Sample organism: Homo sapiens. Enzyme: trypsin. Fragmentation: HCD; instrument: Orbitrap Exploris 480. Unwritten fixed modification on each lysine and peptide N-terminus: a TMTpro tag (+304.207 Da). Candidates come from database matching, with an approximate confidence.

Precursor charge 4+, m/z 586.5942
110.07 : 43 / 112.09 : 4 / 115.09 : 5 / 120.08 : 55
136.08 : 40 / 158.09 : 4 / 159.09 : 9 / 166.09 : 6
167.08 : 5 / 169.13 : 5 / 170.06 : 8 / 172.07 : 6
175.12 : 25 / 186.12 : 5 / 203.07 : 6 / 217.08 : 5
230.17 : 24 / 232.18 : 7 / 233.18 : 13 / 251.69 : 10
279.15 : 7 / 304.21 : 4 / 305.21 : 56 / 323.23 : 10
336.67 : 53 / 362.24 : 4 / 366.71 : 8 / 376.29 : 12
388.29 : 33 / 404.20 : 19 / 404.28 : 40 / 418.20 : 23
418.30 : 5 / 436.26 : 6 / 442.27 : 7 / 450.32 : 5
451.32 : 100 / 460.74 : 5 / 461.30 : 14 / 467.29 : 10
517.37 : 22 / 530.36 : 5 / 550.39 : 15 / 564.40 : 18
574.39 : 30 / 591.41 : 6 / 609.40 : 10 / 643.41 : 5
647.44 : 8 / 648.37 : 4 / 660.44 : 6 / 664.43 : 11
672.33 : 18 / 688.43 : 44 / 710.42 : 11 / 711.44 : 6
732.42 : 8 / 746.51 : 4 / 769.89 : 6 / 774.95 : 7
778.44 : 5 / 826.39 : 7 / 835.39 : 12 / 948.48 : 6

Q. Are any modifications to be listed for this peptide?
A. No, there is none to report.

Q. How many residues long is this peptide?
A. Residues: 13.

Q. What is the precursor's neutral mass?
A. The m/z less the proton mass (1.00728), all multiplied by 4, is 2342.348 Da.

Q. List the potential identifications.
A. VLGNPKSDEMNVK (confidence 0.99)

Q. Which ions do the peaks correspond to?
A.
y1: 451.32
intact tag: 305.21
b4: 688.43
b1: 404.28
b3: 574.39
b2: 517.37
y2: 550.39
a1: 376.29
y3: 664.43
b8++: 710.42
b6++: 609.40
int PKSD: 732.42
b9++: 774.95
a4: 660.44
y4-NH3: 778.44

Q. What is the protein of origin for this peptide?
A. Myosin light polypeptide 6 (MYL6, P60660), residues 51 to 63.

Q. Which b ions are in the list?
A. b1, b2, b3, b4, b6, b8 and b9.

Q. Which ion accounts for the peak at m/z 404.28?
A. m/z 404.28 is labelled b1, which refers to the first residue (V), charge 1+.